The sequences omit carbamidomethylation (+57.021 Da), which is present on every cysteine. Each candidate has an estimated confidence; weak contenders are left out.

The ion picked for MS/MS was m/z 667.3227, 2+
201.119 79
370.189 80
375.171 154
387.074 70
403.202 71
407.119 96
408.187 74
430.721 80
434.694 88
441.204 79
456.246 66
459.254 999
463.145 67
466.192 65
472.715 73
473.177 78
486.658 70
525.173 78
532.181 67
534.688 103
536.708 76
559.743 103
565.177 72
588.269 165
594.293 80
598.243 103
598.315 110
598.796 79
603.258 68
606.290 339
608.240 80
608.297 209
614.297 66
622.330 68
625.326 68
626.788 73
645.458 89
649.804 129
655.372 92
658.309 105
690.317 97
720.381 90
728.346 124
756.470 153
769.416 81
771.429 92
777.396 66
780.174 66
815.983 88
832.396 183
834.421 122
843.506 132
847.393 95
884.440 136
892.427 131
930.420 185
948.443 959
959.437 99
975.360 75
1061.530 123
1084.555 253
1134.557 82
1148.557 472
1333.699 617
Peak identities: 459.254 [y4] | 606.290 [y5 +M[Oxidation]] | 948.443 [y8 +DNI] | 1061.530 [y9 +I] | 1148.557 [y10 +S] | 728.346 [b7] | 655.372 [y6-CH4SO] | 769.416 [y7-CH4SO] | 884.440 [y8-CH4SO] | 1084.555 [y10-CH4SO] | 598.243 [b6-NH3] | 658.309 [precursor-H2O^2+] | 375.171 [int. NIM[Oxidation]] | 456.246 [int. IDNI]
Leading candidate: GQSIDNIM[Oxidation]PSQK [90%]
Calculated mass: 1332.6344 Da
Precursor error: -2.6 ppm
Bond coverage: 5 of 11
From protein: creatine kinase (KCRT, B5X6F1)
Neutral mass: 1332.631 Da

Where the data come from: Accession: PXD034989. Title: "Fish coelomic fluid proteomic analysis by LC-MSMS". Peptides were produced with trypsin as the protease. Spectrometer: timsTOF Pro.